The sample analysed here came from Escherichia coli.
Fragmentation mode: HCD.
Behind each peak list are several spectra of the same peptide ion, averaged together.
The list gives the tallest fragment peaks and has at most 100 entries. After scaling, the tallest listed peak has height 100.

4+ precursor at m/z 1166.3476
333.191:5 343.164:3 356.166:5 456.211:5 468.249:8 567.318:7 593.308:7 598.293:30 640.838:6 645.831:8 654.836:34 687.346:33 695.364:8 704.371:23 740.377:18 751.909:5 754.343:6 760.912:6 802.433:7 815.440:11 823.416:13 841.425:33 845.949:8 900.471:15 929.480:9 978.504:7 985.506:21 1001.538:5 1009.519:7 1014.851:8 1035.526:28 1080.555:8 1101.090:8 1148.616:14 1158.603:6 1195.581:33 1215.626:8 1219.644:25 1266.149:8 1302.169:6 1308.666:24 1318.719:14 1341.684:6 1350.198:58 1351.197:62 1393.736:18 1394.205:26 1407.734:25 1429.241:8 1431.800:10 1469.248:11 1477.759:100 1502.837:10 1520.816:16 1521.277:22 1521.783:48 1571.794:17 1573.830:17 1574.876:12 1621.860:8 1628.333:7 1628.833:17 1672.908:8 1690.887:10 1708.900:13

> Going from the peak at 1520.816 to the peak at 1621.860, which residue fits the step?
Taking the difference yields 101.044, in agreement with threonine (T), residue mass 101.048.

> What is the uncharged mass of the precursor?
Applying (m/z − 1.00728) × 4 yields 4661.361 Da.

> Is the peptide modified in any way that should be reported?
None to report.

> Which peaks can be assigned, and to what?
y3 333.191 | int. SPAS 343.164 | int. PAADL 468.249 | int. PAADLV 567.318 | b6 593.308 | b12^2 598.293 | b13-18^2 645.831 | b13^2 654.836 | y6 687.346 | b14-18^2 695.364 | b14^2 704.371 | b7 740.377 | b15^2 760.912 | b16-18^2 802.433 | y7 815.440 | b8-18 823.416 | b8 841.425 | b17-18^2 845.949 | y26^3 900.471 | y27^3 929.480 | y8 978.504 | y29^3 985.506 | b10 1009.519 | y9 1035.526 | b11 1080.555 | y21^2 1101.090 | y10 1148.616 | y22^2 1158.603 | b12 1195.581 | y23^2 1215.626 | y11 1219.644 | y24^2 1266.149 | b13 1308.666 | y12 1318.719 | y26-17^2 1341.684 | y26^2 1350.198 | b14 1407.734 | y28^2 1429.241 | y13 1431.800 | y29-17^2 1469.248 | y29^2 1477.759 | y14 1502.837 | b15 1520.816 | y30^2 1521.277 | y30^2 M+1 1521.783 | y31^2 1571.794 | b16 1621.860 | y32^2 1628.333 | y32^2 M+1 1628.833 | b17-18 1690.887 | b17 1708.900

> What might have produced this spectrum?
#1 GLHGDLFTPAADLVLTSPASPATNDAEQEAVAALVALGYKPQEASR: 99%

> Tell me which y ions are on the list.
y3, y6, y7, y8, y9, y10, y11, y12, y13, y14, y21, y22, y23, y24, y26, y27, y28, y29, y30, y31 and y32.